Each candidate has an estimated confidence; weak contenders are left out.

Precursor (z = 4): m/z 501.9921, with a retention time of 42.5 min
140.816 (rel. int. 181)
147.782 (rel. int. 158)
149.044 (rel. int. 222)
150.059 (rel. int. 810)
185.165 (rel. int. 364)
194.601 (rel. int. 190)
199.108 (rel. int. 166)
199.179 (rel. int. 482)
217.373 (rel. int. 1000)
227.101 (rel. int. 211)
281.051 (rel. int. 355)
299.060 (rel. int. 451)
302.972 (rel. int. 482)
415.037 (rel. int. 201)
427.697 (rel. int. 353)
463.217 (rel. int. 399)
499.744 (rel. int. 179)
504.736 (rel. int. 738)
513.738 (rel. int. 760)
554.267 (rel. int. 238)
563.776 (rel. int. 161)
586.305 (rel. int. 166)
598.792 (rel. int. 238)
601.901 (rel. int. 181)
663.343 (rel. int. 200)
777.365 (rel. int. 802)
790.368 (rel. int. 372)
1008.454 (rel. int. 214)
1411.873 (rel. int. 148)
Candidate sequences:
1. HYRGPAGDATVASEKESVM: 90%
Monoisotopic mass: 2003.9371 Da | Error: +1.1 ppm | Intensity explained: 36% | Bond coverage: 5 of 18 | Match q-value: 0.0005 | Source protein: Neutral amino acid transporter B(0) (SLC1A5, Q15758) | Taxon: Homo sapiens | Neutral mass: 2003.939 Da
Identified fragments: y1 at 150.059 | b8 2+ at 427.697 | b9 2+ at 463.217 | b10 2+ at 513.738 | b12 2+ at 598.792 | b10-H2O at 1008.454 | b10-H2O 2+ at 504.736 | b11-H2O 2+ at 554.267

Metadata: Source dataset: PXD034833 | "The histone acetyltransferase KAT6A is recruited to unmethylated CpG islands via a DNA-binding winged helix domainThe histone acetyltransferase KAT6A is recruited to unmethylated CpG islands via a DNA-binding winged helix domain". The sample originates from Homo sapiens. Affinity purification–mass spectrometry to identify interaction partners of the histone acetyltransferase KAT6A. FLAG-HA-tagged wild-type KAT6A, a winged helix WH1 KQ-AA DNA-binding mutant and a FLAG-HA-GFP control were stably expressed in HEK293 cells and immunoprecipitated, in biological triplicates. Sample details: strain: HEK293; material: cells; extract: FLAG immunoprecipitation. The digesting enzyme was trypsin. Fragment spectra were generated by HCD and measured on Q Exactive HF.